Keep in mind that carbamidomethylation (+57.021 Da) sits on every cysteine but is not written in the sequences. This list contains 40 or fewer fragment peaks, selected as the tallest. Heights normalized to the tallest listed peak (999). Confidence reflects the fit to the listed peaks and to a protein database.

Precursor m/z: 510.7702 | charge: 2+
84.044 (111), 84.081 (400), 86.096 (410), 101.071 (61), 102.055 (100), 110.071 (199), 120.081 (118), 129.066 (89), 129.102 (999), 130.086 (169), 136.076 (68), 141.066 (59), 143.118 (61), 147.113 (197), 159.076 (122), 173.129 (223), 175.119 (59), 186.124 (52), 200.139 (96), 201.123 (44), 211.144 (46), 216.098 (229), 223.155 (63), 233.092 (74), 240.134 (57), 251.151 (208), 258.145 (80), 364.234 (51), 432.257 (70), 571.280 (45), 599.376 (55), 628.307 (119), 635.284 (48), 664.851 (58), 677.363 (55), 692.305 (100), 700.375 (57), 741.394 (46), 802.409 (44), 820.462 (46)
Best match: unidentified
Measured neutral mass: 1019.526 Da

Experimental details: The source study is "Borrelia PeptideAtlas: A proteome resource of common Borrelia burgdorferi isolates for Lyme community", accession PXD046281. The sample derives from Borreliella burgdorferi. Sample details: run type: fraction series; strain: B31-5A4; extract: total proteome, high pH reversed-phase fractionation; fraction: fraction 12.